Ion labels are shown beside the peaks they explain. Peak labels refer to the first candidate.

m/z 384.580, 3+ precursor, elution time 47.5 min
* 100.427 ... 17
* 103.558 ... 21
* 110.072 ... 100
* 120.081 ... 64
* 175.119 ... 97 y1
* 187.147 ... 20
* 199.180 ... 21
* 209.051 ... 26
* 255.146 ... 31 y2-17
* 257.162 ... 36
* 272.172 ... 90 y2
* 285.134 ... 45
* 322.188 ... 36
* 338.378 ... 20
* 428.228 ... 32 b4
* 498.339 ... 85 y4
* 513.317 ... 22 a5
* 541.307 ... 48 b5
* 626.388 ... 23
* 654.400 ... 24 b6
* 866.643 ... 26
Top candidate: GDRVILILPR
ID confidence: very high
Chemical formula: C52H94N16O13 | Intensity explained: 49% | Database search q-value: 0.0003 | Source protein: Acyl-coenzyme A synthetase ACSM3, mitochondrial (ACSM3, Q53FZ2) | Protein positions: 120-129 | Observed mass: 1150.718 Da

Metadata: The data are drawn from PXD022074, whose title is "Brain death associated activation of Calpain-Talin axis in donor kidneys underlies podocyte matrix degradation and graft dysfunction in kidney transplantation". The specimen is from Homo sapiens. Sample details: run type: fraction series; material: kidney cortex biopsy, pooled; fraction: gel slice 11. The protease used was trypsin. These spectra were measured on Q Exactive HF.